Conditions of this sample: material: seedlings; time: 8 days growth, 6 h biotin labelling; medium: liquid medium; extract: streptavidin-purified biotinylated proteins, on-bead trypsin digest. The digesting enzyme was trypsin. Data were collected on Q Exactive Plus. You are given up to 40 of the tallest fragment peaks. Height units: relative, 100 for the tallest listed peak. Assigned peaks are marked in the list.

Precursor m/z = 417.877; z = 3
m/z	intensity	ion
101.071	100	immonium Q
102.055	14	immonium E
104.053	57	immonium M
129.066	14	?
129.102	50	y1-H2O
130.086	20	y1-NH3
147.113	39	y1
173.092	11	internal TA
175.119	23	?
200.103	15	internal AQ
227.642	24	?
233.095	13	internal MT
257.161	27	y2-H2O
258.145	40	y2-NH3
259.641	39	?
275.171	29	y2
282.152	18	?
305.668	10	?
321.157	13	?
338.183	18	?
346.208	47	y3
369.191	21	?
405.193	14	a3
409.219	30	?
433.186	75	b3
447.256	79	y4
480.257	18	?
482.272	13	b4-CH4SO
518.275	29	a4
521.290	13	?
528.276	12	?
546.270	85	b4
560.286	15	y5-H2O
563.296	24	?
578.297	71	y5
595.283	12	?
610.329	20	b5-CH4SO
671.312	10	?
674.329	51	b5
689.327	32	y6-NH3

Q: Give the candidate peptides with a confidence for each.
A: M[+15.9949]RELQMTAQK
Posterior probability: 99%

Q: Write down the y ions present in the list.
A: y1, y2, y3, y4 and y5.

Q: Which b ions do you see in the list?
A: b3, b4 and b5.